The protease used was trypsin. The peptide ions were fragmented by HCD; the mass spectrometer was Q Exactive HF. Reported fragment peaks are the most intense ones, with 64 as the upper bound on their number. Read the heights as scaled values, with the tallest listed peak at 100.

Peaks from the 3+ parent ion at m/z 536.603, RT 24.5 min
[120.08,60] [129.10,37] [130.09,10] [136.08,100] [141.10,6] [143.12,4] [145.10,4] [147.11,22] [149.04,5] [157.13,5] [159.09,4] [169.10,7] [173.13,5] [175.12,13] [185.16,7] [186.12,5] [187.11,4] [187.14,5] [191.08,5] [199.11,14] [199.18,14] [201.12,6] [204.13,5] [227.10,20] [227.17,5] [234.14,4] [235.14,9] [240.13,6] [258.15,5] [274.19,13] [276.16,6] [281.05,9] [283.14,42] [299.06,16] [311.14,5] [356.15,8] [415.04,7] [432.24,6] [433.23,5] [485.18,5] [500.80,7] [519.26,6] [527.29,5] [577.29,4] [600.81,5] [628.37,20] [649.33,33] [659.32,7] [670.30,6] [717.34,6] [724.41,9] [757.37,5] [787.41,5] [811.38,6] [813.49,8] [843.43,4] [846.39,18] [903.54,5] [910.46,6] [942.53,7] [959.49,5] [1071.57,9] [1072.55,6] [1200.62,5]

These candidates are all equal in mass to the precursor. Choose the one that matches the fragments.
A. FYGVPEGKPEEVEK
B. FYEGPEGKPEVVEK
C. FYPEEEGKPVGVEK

Answer C: FYPEEEGKPVGVEK. Matched b and y ions stand at 4 for A, 4 for B and 11 for C.

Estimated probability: 0.99
Labelled peaks:
120.08  immonium F
129.10  y_1-H2O
130.09  y_1-NH3
136.08  immonium Y
147.11  y_1
186.12  internal GK
199.11  internal PE-CO
227.10  internal PE
258.15  y_2-H2O
276.16  y_2
283.14  a_2
311.14  b_2
356.15  internal PEE
432.24  y_4
433.23  y_12^3+
485.18  internal PEEE
527.29  y_10-H2O^2+
600.81  y_11^2+
628.37  y_6
649.33  y_12^2+
670.30  internal PEEEGK
813.49  y_8
942.53  y_9
1071.57  y_10
1200.62  y_11